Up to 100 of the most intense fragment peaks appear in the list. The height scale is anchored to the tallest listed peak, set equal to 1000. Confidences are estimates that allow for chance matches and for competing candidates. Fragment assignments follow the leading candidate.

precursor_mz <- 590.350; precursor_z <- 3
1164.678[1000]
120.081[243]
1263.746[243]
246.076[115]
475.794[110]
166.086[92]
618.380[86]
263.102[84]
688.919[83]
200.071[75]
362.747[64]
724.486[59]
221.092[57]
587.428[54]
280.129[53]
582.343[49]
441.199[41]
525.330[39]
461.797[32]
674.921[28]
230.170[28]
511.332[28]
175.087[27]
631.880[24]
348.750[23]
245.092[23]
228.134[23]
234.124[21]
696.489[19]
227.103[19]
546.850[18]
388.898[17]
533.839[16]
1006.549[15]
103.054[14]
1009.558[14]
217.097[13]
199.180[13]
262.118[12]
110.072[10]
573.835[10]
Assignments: 166.086 [y1], 280.129 [y2], 587.428 [b1], 724.486 [b2], 362.747 [b2++], 475.794 [b4++], 525.330 [b5++], 1164.678 [b6], 1263.746 [b7], 688.919 [b8++], 262.118 [y2-H2O], 263.102 [y2-NH3], 573.835 [b6-H2O++], 696.489 [a2], 227.103 [internal PE], 228.134 [internal IN], 441.199 [internal PEVD], 110.072 [immonium H], 120.081 [immonium F], 230.170 [intact tag]
Potential peptides:
  [+229.1629]-K[+229.1629]HPEVDVLINF | 99%
Mods: a TMT 6/10/11-plex tag on the N-terminus and a TMT 6/10/11-plex tag on K1
Elemental formula: C77[13C]8H135N17[15N]2O21
Calculated mass: 1768.0289 Da
Matched intensity: 76%
Backbone bonds with an ion: 9 of 10
Taxon: Homo sapiens
Precursor neutral mass: 1768.028 Da
Peptide ends: one end was not made by the enzyme
Residues whose order the peaks leave open: P3-E4

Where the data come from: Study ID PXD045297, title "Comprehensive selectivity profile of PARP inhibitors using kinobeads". The sample material stems from Homo sapiens. Sample conditions: material: lysate mix of HEK293, K-562, HepG2 cells and placenta; method: kinobeads pull-down, TMT labelled. Enzyme: trypsin.